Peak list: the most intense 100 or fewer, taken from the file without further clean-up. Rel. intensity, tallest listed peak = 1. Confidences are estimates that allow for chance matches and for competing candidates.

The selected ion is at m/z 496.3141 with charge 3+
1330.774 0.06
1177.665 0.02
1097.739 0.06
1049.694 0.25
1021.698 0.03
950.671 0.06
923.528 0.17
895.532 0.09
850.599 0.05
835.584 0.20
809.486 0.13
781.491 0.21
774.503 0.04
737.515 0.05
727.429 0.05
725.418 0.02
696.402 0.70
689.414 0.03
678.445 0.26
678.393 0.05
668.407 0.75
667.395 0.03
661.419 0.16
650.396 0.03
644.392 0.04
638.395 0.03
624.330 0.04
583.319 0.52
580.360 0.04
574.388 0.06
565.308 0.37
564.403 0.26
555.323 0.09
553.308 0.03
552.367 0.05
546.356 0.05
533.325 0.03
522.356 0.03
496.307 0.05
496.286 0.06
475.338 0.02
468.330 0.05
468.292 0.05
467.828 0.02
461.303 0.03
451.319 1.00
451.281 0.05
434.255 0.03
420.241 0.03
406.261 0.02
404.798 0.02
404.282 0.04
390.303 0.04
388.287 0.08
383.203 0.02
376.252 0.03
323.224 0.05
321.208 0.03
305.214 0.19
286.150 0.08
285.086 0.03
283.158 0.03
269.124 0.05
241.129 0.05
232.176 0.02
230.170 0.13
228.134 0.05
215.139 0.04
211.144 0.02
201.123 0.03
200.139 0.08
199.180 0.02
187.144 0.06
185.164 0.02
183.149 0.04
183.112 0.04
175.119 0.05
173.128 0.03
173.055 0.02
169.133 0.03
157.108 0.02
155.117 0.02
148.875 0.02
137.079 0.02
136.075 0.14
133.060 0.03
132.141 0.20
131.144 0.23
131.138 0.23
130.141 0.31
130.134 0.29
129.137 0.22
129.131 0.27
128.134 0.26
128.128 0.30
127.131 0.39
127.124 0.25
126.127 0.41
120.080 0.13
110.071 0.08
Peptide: REPLSLINLK[TMTpro] (confidence 0.99)
Modified residues: a TMTpro tag on K10 | Chemical formula: C61[13C]7H120N16[15N]2O18 | Theoretical neutral mass: 1485.9204 Da | Mass error: +0.1 ppm | Bond coverage: 7 of 9 | Protein: Serine/threonine-protein phosphatase PGAM5, mitochondrial (Pgam5, Q8BX10)
Peaks accounted for:
126.13 tag reporter
127.12 tag reporter
127.13 tag reporter
128.13 tag reporter
128.13 tag reporter
129.13 tag reporter
129.14 tag reporter
130.13 tag reporter
130.14 tag reporter
131.14 tag reporter
131.14 tag reporter
132.14 tag reporter
173.13 int. LS-CO
183.11 int. LS-H2O
183.15 int. PL-CO
200.14 int. IN-CO
201.12 int. LS
211.14 int. PL
228.13 int. IN
269.12 b2-NH3
283.16 b5-H2O^2
286.15 b2
305.21 tag ion
383.20 b3
451.32 y1
555.32 a5
564.40 y2
565.31 b5-H2O
583.32 b5
661.42 y3-NH3
668.41 a6
678.39 b6-H2O
678.45 y3
696.40 b6
774.50 y4-NH3
781.49 a7
809.49 b7
895.53 a8
923.53 b8

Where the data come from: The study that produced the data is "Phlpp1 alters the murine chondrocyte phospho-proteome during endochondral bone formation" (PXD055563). Sampled organism(s): Mus musculus. Experimental condition: material: chondrocytes; extract: total protein (unenriched); fraction: 10. Protein digestion was performed with trypsin. Instrument of acquisition: Orbitrap Fusion Lumos.